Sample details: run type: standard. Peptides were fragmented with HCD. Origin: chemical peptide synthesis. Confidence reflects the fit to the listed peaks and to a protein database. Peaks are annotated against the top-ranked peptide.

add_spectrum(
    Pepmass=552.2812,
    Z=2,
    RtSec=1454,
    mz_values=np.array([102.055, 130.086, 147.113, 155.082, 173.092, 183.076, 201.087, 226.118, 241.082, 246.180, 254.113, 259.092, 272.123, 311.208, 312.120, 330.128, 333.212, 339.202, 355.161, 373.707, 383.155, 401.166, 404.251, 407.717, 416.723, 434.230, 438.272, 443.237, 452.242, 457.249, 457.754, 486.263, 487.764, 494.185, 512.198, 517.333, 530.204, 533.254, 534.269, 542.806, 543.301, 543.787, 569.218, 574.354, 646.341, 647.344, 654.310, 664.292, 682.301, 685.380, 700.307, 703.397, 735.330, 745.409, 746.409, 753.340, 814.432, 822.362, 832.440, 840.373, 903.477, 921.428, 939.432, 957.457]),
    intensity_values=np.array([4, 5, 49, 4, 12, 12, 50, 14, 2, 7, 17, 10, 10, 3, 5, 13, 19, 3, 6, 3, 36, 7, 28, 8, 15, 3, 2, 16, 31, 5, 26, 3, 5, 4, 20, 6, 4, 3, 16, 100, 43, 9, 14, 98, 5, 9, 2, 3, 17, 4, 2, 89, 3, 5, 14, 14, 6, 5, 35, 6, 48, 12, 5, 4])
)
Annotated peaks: 574.354 y6, 703.397 y7, 201.087 b2, 147.113 y1, 903.477 y9, 383.155 b4-H2O, 832.440 y8, 452.242 y9++, 404.251 y4, 512.198 b5-H2O, 333.212 y3, 254.113 b3-H2O, 682.301 b7-H2O, 443.237 y9-H2O++, 416.723 y8++, 569.218 b6-H2O, 753.340 b8-H2O, 330.128 int(AEE), 173.092 a2, 183.076 b2-H2O, 259.092 int(EE), 272.123 b3, 407.717 y8-H2O++, 401.166 b4, 246.180 y2, 840.373 b9-H2O, 814.432 y8-H2O, 517.333 y5, 939.432 b10-H2O, 130.086 y1-NH3, 312.120 int(AEE-H2O), 487.764 y10++, 957.457 b10, 102.055 a1, 530.204 b5, 685.380 y7-H2O, 700.307 b7, 241.082 int(EE-H2O)
Proposed peptides:
1. EAAEEGLASVK: confident
PTMs: none | Elemental formula: C46H78N12O19 | Monoisotopic mass: 1102.5506 Da | Precursor error: -2.5 ppm | Matched intensity: 71% | Bond coverage: 10 of 10 | Order not fixed by the main ion series: none